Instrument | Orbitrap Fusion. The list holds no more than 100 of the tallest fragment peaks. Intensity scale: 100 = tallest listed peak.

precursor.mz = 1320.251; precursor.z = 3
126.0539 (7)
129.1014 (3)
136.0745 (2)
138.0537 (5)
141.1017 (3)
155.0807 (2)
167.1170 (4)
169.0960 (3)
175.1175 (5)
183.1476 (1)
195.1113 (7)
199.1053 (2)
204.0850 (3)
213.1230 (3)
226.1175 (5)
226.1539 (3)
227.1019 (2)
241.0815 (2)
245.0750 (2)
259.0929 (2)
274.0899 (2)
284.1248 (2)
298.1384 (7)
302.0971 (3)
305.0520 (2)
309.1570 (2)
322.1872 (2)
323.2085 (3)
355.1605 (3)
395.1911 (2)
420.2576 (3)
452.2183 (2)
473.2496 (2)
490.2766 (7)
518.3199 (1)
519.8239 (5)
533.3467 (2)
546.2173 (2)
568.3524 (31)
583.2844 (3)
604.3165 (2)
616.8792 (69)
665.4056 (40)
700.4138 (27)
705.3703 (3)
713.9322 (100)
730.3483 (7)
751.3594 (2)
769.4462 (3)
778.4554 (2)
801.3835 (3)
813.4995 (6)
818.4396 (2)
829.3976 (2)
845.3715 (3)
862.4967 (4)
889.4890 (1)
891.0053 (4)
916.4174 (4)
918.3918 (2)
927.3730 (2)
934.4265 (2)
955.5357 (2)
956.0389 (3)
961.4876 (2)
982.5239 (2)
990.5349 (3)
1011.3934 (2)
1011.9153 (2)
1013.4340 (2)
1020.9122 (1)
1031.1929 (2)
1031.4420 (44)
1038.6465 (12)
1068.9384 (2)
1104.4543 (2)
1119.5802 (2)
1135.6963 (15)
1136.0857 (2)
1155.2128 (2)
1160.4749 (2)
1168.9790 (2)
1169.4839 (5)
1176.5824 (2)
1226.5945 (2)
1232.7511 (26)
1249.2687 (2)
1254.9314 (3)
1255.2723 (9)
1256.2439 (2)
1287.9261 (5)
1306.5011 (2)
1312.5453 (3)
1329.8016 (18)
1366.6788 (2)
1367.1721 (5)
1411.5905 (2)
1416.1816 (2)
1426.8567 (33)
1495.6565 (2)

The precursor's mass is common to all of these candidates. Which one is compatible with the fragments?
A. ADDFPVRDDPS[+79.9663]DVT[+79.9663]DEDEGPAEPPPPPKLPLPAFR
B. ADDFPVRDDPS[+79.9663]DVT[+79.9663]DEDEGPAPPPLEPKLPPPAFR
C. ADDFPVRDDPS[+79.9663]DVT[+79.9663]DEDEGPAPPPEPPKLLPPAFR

Candidate A, ADDFPVRDDPS[+79.9663]DVT[+79.9663]DEDEGPAEPPPPPKLPLPAFR. Match counts for b and y ions: 24 for A, 13 for B and 19 for C.

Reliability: confident, 99%
Explained peaks: y13^2+ 713.93, y11^2+ 616.88, b9 1031.44, y12^2+ 665.41, y13 1426.86, y10^2+ 568.35, y6 700.41, y11 1232.75, y12 1329.80, y10 1135.70, y9 1038.65, y4 490.28, int(PAE) 298.14, int(PP) 195.11, y7 813.50, int(GPA) 226.12, y9^2+ 519.82, y1 175.12, y16^2+ 862.50, y17^2+ 891.01, b8 916.42, int(PP-CO) 167.12, int(PA) 169.10, b3 302.10, int(EGPA) 355.16, int(PVRDD) 583.28, y14-H2O^2+ 769.45, y18^2+ 13C 956.04, b12-H3PO4 1312.55, int(PK) 226.15, b7 801.38, int(PPK) 323.21, int(PA-CO) 141.10, int(PPPK) 420.26, int(GP) 155.08, int(PAEP) 395.19, int(DE) 245.08, y14^2+ 778.46, b9-H2O 1013.43, int(PPPKL) 533.35, int(EGP) 284.12, y4-NH3 473.25, y2 322.19, int(EP-CO) 199.11, b5 546.22, y18^2+ 955.54, int(EP) 227.10